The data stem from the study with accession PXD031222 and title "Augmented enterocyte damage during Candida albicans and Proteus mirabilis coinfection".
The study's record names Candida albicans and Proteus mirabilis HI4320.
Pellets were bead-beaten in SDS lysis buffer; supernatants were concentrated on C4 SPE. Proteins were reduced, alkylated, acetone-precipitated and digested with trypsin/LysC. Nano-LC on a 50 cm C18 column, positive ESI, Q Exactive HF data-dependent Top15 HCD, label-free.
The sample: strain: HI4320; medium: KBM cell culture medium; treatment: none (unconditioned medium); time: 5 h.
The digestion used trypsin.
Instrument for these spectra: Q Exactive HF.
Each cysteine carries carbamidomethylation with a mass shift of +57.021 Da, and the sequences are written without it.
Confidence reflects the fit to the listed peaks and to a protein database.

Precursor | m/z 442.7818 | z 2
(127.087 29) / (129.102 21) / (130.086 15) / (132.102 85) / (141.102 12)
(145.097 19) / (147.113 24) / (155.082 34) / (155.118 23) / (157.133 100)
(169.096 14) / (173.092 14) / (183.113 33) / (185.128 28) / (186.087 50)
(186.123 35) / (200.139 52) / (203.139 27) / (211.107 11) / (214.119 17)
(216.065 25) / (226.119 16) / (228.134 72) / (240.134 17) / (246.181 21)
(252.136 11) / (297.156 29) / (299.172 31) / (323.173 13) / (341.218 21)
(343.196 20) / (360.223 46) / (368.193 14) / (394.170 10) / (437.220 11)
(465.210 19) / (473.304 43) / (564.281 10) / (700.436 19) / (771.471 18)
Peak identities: 147.113 -> y1 +K, 246.181 -> y2 +V, 360.223 -> y3 +N, 473.304 -> y4 +L, 700.436 -> y6 +NI, 771.471 -> y7 +A, 185.128 -> b2 +LA, 299.172 -> b3 +N, 129.102 -> y1-H2O, 130.086 -> y1-NH3, 343.196 -> y3-NH3, 157.133 -> a2, 341.218 -> NIL internal
Sequence: LANILNVK
Estimated probability: 99%
Modified residues: none
Chemical formula: C40H73N11O11
Mass error: -0.1 ppm
Explained intensity: 37%
From protein: Carbamoyl phosphate synthase large chain (carB, B4F2U1)
Position in protein: 502-509
Species: Proteus mirabilis
Residues the ladder does not order: none